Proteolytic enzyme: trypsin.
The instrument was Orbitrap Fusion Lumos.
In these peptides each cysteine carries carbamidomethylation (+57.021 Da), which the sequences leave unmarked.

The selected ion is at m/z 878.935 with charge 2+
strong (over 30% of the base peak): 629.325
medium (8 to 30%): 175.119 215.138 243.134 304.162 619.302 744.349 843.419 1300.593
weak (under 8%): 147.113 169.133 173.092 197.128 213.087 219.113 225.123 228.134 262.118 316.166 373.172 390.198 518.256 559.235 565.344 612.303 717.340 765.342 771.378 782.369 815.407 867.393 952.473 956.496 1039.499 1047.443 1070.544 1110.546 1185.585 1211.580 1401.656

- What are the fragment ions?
  175.119 → y1 +R
304.162 → y2 +E
629.325 → y5 +PVE
744.349 → y6 +D
843.419 → y7 +V
956.496 → y8 +I
1070.544 → y9 +N
1185.585 → y10 +D
1300.593 → y11 +D
1401.656 → y12 +T
243.134 → b2 +EL
612.303 → y5-NH3
225.123 → b2-H2O
215.138 → a2
169.133 → int PV-CO
197.128 → int PV
213.087 → int DP
228.134 → int NI

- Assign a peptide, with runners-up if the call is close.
  ELLTDDNIVDPVEER
Match confidence: 0.99

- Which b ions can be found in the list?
  b2.

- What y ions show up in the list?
  y1, y2, y5, y6, y7, y8, y9, y10, y11 and y12.